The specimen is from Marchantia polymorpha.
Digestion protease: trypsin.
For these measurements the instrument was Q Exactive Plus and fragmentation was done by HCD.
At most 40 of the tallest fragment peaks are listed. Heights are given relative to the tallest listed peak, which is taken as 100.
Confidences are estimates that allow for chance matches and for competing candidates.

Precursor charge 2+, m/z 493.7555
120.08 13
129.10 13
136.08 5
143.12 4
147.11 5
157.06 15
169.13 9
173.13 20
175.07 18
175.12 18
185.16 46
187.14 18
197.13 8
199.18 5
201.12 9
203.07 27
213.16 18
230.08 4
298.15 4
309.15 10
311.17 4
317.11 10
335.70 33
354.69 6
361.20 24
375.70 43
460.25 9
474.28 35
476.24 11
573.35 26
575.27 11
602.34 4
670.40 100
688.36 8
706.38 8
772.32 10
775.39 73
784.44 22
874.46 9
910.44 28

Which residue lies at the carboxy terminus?
R (arginine).

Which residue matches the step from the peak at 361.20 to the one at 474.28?
A difference of 113.08 is observed; it matches leucine or isoleucine (L/I), residue mass 113.08.

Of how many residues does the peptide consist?
Its length is 8 residues.

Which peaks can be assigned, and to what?
670.40	y5
474.28	y3
335.70	y5^2
203.07	b2
573.35	y4
361.20	y2
784.44	y6
175.07	a2
175.12	y1
317.11	b3
169.13	internal PV-CO
197.13	internal PV
311.17	internal NPV
230.08	internal DN

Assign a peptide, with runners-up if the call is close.
SDNPVIWR (very high)
Another precursor seems to contribute: IVSLDVEGR, charge 2, m/z 494.28; its peaks: b2 213.16, y4 460.25, y5 575.27, y6 688.36, y7 775.39, y8 874.46